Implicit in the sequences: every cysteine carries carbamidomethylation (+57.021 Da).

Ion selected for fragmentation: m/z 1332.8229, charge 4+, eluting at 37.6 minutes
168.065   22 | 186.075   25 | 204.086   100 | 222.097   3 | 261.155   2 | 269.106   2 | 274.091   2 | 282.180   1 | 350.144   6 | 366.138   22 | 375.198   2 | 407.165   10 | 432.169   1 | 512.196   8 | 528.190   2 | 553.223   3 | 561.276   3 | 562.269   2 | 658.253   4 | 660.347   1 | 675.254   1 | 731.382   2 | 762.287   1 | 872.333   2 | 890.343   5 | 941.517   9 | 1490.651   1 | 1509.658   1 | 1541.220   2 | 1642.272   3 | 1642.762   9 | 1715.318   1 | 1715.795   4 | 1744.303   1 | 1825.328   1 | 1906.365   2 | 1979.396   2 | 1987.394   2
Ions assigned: none made
Proposed peptide: unidentified
Neutral mass: 5327.262 Da

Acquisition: Tissue samples come in paired C and N pieces from nine donors (G2–G10), possibly cancer and adjacent normal tissue. Plasma and RB samples were processed in triplicate with additional pretreatment variants (SMSC, RPR). Protein digestion was performed with trypsin. How were the ions fragmented? By HCD.